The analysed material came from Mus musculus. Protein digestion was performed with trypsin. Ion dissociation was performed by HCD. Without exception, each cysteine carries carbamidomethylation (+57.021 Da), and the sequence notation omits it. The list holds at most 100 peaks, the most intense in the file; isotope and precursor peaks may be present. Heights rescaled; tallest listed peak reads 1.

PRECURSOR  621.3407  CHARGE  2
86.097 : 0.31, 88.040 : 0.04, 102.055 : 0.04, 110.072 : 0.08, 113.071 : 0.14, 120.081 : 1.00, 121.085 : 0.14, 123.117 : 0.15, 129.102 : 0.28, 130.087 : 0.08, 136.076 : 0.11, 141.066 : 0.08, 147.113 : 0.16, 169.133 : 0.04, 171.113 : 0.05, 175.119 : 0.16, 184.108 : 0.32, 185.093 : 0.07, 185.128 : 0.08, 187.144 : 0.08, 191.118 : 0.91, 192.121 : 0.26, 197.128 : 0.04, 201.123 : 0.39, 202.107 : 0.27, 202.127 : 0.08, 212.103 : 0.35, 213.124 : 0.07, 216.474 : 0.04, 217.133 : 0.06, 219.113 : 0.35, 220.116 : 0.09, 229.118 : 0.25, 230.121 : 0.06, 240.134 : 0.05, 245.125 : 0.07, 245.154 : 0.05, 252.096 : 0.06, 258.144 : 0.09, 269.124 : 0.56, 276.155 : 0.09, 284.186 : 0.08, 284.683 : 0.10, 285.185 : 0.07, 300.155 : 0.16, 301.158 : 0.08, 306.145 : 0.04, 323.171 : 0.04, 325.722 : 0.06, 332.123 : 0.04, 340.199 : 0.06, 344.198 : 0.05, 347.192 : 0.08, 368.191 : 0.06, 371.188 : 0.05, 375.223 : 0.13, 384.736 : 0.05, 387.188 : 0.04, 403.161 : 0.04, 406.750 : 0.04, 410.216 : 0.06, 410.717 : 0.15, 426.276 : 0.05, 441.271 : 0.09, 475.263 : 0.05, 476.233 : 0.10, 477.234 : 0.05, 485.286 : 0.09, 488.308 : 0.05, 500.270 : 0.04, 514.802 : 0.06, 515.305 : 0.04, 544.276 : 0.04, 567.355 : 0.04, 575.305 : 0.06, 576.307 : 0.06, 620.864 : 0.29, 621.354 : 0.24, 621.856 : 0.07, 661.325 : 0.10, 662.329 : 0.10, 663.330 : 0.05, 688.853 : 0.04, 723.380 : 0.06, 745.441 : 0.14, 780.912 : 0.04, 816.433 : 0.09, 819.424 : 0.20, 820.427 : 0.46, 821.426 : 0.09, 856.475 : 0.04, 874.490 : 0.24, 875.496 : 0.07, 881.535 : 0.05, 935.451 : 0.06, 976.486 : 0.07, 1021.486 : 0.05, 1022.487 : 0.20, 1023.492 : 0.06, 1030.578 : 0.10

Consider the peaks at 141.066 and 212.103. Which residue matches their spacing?
Spacing 71.037 -> alanine (A), residue mass 71.037.

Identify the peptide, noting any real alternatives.
[+26.0157]-NAGVEGSLIVEK (prob. 0.90)

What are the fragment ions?
* 269.124 = b(3)
* 212.103 = b(2)
* 184.108 = a(2)
* 86.097 = Imm-L/I
* 129.102 = y(1)-H2O
* 874.490 = y(8)
* 147.113 = y(1)
* 113.071 = a(1)
* 745.441 = y(7)
* 375.223 = y(3)
* 1030.578 = y(10)
* 258.144 = y(2)-H2O
* 276.155 = y(2)
* 141.066 = b(1)
* 130.087 = y(1)-NH3
* 875.496 = y(8) isotope
* 368.191 = b(4)
* 340.199 = a(4)
* 252.096 = b(3)-NH3
* 488.308 = y(4)
* 102.055 = Imm-E
* 856.475 = y(8)-H2O
* 387.188 = int. EGSL

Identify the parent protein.
60 kDa heat shock protein, mitochondrial (Hspd1, P63038), residues 482 to 493.

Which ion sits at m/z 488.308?
m/z 488.308 is y(4): the last 4 residues (IVEK), charge 1+.

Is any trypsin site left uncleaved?
Missed sites: 0.

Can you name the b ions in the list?
b1, b2, b3 and b4.